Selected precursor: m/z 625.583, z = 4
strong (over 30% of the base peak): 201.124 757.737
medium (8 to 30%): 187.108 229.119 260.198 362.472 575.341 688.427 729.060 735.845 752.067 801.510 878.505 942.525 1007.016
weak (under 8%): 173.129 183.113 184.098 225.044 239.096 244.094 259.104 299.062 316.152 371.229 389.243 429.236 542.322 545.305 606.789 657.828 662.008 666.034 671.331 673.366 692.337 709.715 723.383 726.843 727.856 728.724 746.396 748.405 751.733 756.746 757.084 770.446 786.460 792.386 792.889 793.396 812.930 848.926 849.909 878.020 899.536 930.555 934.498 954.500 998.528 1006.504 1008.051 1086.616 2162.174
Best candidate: DLSGNEESKRPENLEILK[Carboxymethyl]EIK
Certainty: 75%
Measured neutral mass: 2498.303 Da
Peak labels: a2 = 201.12; b2 = 229.12; internal NE = 244.09; internal SGN = 259.10; y2 = 260.20; b3 = 316.15; y3-H2O = 371.23; y3 = 389.24; internal LK[Carboxymethyl]E = 429.24; internal EILK[Carboxymethyl] = 542.32; y4 = 575.34; y5 = 688.43; y17+++ = 709.72; y18+++ = 728.72; y18+++ isotope = 729.06; y19+++ = 757.74; y12++ = 770.45; y6 = 801.51; b15++ = 849.91; y7 = 930.56; y15++ = 942.53; y16-NH3++ = 998.53

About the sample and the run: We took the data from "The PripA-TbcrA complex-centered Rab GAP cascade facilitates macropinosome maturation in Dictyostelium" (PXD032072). Material from Dictyostelium discoideum was analysed. The digestion used trypsin. Spectra from Q Exactive, fragmentation method HCD.